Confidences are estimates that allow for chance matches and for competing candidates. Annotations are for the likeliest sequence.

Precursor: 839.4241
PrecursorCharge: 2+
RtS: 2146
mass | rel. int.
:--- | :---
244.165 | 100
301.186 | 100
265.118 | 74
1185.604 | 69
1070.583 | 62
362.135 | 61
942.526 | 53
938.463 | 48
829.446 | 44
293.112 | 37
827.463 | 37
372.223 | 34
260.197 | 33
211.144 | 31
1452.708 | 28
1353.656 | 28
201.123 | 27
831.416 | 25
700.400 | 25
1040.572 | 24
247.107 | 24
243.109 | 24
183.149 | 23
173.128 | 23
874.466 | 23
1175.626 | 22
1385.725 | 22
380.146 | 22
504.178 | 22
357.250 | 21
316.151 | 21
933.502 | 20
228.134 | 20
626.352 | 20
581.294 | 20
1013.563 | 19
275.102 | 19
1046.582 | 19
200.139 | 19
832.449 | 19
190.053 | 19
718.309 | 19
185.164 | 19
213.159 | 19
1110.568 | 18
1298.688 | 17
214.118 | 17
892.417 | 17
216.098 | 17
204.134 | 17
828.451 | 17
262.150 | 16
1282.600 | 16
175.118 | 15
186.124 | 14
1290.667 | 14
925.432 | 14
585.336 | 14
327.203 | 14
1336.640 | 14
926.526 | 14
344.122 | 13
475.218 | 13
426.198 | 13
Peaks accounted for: 244.17 [y(2)]; 357.25 [y(3)]; 700.40 [y(6)]; 829.45 [y(7)]; 942.53 [y(8)]; 1013.56 [y(9)]; 1070.58 [y(10)]; 1185.60 [y(11)]; 1298.69 [y(12)]; 1385.73 [y(13)]; 293.11 [b(2)]; 380.15 [b(3)]; 275.10 [b(2)-H2O]; 362.14 [b(3)-H2O]; 475.22 [b(4)-H2O]; 718.31 [b(7)-H2O]; 265.12 [a(2)]; 316.15 [SLD internal]
Best hit: EYSLDGALENTQLPK
Confidence: firm
Modified residues: none; Calculated mass: 1676.8257 Da; Bond coverage: 10 of 14; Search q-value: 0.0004; Neutral mass: 1676.834 Da

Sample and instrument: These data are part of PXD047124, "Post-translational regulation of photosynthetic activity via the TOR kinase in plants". Organism of origin: Nicotiana benthamiana. The sample: material: leaf; treatment: biotin labelling; time: 30 min; extract: streptavidin enrichment of biotinylated proteins. Proteins were cut into peptides with trypsin. MS/MS on Q Exactive, fragmentation by HCD.